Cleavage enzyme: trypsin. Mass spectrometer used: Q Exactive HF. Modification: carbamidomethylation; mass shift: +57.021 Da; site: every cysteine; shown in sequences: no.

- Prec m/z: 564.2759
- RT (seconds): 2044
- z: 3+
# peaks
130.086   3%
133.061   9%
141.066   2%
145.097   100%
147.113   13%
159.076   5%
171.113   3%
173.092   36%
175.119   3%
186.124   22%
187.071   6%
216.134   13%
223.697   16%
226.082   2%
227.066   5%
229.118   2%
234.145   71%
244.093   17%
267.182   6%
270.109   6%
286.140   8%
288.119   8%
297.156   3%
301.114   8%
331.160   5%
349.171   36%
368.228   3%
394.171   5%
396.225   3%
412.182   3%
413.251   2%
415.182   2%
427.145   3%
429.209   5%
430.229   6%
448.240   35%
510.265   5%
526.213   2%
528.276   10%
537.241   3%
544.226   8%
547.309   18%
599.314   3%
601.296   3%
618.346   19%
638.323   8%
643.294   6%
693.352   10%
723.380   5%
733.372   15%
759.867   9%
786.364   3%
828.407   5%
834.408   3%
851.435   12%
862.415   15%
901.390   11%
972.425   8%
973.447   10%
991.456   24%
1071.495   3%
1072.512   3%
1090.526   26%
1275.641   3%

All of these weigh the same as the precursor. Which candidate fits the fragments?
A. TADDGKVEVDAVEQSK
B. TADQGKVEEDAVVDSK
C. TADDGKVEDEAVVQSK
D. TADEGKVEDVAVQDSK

Option B. The number of matched b and y ions is 5 for A, 17 for B, 5 for C and 6 for D.

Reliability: firm, 99%
Annotation: 130.086 [y(1)-NH3+], 145.097 [a(2)+], 147.113 [y(1)+], 159.076 [internal AD-CO], 171.113 [internal AV], 173.092 [b(2)+], 186.124 [internal GK], 187.071 [internal AD], 216.134 [y(2)-H2O+], 229.118 [internal VE], 234.145 [y(2)+], 244.093 [internal DQ], 270.109 [b(3)-H2O+], 286.140 [internal DAV], 288.119 [b(3)+], 301.114 [internal DQG], 331.160 [y(3)-H2O+], 349.171 [y(3)+], 413.251 [internal QGKV], 415.182 [internal EDAV], 429.209 [internal DQGK], 430.229 [y(4)-H2O+], 448.240 [y(4)+], 537.241 [b(10)++], 547.309 [y(5)+], 601.296 [b(6)+], 618.346 [y(6)+], 638.323 [y(12)++], 693.352 [y(13)-H2O++], 733.372 [y(7)+], 759.867 [y(14)++], 862.415 [y(8)+], 973.447 [y(9)-H2O+], 991.456 [y(9)+], 1072.512 [y(10)-H2O+], 1090.526 [y(10)+], 1275.641 [y(12)+]